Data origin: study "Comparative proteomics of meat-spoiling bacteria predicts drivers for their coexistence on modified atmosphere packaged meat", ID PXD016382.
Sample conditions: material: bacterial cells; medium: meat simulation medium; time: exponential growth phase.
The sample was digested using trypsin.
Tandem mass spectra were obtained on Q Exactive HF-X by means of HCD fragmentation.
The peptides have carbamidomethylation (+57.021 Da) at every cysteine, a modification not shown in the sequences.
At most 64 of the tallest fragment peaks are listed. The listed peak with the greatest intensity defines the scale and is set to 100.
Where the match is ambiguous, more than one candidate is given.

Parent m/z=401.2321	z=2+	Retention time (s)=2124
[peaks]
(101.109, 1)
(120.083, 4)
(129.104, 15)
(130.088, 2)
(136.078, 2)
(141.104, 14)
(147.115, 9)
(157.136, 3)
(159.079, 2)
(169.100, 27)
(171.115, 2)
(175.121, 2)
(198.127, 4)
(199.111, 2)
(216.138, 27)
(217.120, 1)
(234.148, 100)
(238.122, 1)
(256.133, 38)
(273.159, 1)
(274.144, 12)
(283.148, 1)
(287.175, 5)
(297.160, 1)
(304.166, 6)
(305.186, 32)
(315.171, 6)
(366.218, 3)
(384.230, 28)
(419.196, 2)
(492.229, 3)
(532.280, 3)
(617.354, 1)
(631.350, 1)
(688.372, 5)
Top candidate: LGVIDER
Confidence in the match: probable
Alternatives: none in contention
Chemical formula: C34H60N10O12
Calculated mass: 800.4392 Da
Mass error: +13.0 ppm
Bond coverage: 6 of 6
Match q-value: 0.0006
Stretches of unproven order: none
Identified fragments: b2 at 171.115 | y1 at 175.121 | y2 at 304.166 | y3 at 419.196 | y4 at 532.280 | y5 at 631.350 | y6 at 688.372